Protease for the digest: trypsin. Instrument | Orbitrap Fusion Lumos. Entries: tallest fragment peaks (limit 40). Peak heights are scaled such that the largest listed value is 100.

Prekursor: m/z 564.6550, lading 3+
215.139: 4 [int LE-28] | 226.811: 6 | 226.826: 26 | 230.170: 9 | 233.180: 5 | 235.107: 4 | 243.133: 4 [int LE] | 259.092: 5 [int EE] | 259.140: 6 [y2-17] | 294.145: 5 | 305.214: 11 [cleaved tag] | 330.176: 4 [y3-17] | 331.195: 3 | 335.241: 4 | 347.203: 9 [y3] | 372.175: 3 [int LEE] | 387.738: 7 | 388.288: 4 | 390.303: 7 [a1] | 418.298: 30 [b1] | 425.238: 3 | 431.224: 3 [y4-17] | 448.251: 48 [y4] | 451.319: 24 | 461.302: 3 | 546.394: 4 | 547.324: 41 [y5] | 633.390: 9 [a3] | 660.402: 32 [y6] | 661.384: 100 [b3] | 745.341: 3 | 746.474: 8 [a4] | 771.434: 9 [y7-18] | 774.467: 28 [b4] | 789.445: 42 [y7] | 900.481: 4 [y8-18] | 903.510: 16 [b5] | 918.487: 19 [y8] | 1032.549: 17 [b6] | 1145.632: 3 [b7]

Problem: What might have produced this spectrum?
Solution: [TMTpro]-IENLEELVTATR, 99%

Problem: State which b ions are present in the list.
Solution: b1, b3, b4, b5, b6 and b7.

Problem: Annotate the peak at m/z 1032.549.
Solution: Assignment for m/z 1032.549: b6, i.e. the first 6 residues (IENLEE), charge 1+.

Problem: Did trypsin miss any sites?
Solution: No missed cleavages.